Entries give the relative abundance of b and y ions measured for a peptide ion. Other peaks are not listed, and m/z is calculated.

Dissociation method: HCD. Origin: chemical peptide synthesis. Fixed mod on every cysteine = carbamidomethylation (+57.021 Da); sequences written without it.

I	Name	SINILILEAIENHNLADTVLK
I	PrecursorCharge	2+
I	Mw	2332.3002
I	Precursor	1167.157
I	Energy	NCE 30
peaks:
147.113  4 y1 | 201.123  9 b2 | 260.197  22 y2 | 315.166  89 b3 | 359.265  7 y3 | 428.250  100 b4 | 460.313  13 y4 | 541.334  64 b5 | 575.340  11 y5 | 646.377  7 y6 |
654.419  31 b6 | 873.504  20 y8 | 1010.563  11 y9 | 1124.606  22 y10 | 1253.648  29 y11 | 1366.733  13 y12 | 1437.770  29 y13 | 1566.812  33 y14 | 1679.896  11 y15 | 1874.002  7 b17
//

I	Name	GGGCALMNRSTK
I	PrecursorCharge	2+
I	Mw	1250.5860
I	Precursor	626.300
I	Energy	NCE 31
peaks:
115.050  2 b2 | 147.113  17 y1 | 172.072  5 b3 | 248.160  10 y2 | 332.102  17 b4 | 335.193  9 y3 | 403.139  29 b5 | 460.753  10 y8++ | 491.294  11 y4 | 516.224  15 b6 |
540.768  29 y9++ | 553.247  2 b11++ | 569.279  35 y10++ | 597.790  18 y11++ | 605.337  44 y5 | 647.264  5 b7 | 736.377  100 y6 | 849.461  81 y7 | 917.408  8 b9 | 920.498  66 y8 |
1004.440  9 b10 | 1080.529  4 y9 | 1105.488  18 b11 | 1137.550  2 y10
//

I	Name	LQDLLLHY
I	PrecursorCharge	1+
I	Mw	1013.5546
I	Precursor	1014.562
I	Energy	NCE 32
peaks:
242.150  16 b2 | 319.140  100 y2 | 357.177  64 b3 | 432.224  28 y3 | 470.261  46 b4 | 545.308  7 y4 | 583.345  31 b5 | 658.392  7 y5 | 696.429  8 b6 | 773.419  5 y6 |
833.488  17 b7
//

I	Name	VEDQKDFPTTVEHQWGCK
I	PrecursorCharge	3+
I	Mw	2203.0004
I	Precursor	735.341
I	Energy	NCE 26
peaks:
229.118  75 b2 | 408.185  50 y6++ | 550.244  25 y4 | 572.764  50 y9++ | 671.814  75 y11++ | 678.303  50 y5 | 715.326  25 b6 | 745.348  75 y12++ | 802.862  100 y13++ | 815.362  50 y6 |
862.394  25 b7 | 866.909  50 y14++ | 944.404  75 y7 | 988.452  75 y16++
//

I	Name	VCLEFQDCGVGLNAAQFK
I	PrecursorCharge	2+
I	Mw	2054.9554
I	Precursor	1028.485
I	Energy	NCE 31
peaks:
147.113  9 y1 | 260.106  100 b2 | 294.181  27 y2 | 373.190  46 b3 | 422.240  22 y3 | 493.277  30 y4 | 502.233  35 b4 | 564.314  26 y5 | 649.301  11 b5 | 678.357  33 y6 |
704.338  3 y13++ | 777.360  9 b6 | 791.441  11 y7 | 848.462  98 y8 | 892.387  2 b7 | 947.531  13 y9 | 1004.552  55 y10 | 1052.418  3 b8 | 1109.439  3 b9 | 1164.583  40 y11 |
1279.610  88 y12 | 1407.669  21 y13 | 1554.737  24 y14 | 1683.780  7 y15 | 1796.864  2 y16
//

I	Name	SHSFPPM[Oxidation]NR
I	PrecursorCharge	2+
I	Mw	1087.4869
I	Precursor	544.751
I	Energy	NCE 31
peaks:
175.119  7 y1 | 225.098  100 b2 | 312.130  30 b3 | 315.655  2 y5++ | 459.199  7 b4 | 501.235  8 y8++ | 533.250  5 y4 | 630.303  65 y5 | 777.371  27 y6 | 864.403  64 y7
//

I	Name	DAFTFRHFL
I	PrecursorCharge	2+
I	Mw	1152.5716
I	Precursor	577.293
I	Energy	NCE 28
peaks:
132.102  2 y1 | 187.071  30 b2 | 279.170  39 y2 | 334.140  20 b3 | 360.203  1 y5++ | 410.727  26 y6++ | 416.229  13 y3 | 435.187  10 b4 | 438.212  55 b7++ | 484.261  98 y7++ |
511.746  57 b8++ | 519.780  47 y8++ | 572.330  22 y4 | 719.399  54 y5 | 738.357  27 b6 | 820.446  100 y6 | 875.416  72 b7 | 967.515  39 y7 | 1022.484  3 b8
//

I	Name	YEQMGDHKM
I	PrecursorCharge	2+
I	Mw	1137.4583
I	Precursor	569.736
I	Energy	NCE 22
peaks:
150.058  4 y1 | 278.153  21 y2 | 293.113  100 b2 | 415.212  28 y3 | 421.172  61 b3 | 423.683  58 y7++ | 488.205  34 y8++ | 495.211  75 b8++ | 530.239  7 y4 | 552.212  31 b4 |
587.261  58 y5 | 718.301  74 y6 | 724.261  16 b6 | 846.360  98 y7 | 861.320  17 b7 | 975.402  17 y8 | 989.415  11 b8
//

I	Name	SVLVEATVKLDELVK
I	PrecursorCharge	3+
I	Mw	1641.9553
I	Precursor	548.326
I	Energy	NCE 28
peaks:
147.113  4 y1 | 187.108  22 b2 | 246.181  2 y2 | 300.192  5 b3 | 359.265  1 y3 | 522.819  1 y9++ | 558.337  7 y10++ | 599.340  1 b6 | 603.335  2 y5 | 622.858  22 y11++ |
672.393  35 y12++ | 716.419  3 y6 | 728.935  100 y13++ | 844.514  4 y7 | 943.582  2 y8 | 1044.630  3 y9 | 1115.667  3 y10 | 1244.710  4 y11
//